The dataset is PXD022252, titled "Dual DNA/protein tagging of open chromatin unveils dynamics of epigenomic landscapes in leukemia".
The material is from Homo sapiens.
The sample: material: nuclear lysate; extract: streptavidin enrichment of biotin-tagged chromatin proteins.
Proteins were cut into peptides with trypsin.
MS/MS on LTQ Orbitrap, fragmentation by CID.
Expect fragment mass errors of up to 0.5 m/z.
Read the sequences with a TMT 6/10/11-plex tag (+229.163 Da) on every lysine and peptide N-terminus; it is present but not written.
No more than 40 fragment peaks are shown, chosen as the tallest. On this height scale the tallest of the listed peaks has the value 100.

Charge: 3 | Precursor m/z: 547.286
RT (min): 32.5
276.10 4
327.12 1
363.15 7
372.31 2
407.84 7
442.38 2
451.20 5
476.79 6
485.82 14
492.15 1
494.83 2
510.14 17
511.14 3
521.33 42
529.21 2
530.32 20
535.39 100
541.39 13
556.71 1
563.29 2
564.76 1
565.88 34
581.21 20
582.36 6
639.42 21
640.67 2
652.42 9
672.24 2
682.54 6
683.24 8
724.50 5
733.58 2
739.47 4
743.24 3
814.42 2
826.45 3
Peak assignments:
276.10  y2+
363.15  y3+
510.14  y4+
581.21  y5+
652.42  y6+
739.47  y7+
826.45  y8+
743.24  b5+
451.20  b7++
494.83  b8++
530.32  b9++
565.88  b10++
639.42  b11++
683.24  b12++
442.38  b7-H2O++
485.82  b8-H2O++
521.33  b9-H2O++
724.50  b13-H2O++
541.39  precursor-H2O+++
511.14  y4+ isotope
582.36  y5+ isotope
Proposed sequence: EELAAASSAAFSTR
Match probability: 99%
Modified residues: only the fixed ones | Chemical formula: C67[13C]4H115N18[15N]O25 | Intensity explained: 64% | Cleavages seen: 8 of 13 | Protein: Serine/threonine-protein kinase N1 (PKN1, Q16512) | Organism: Homo sapiens | Observed mass: 1638.836 Da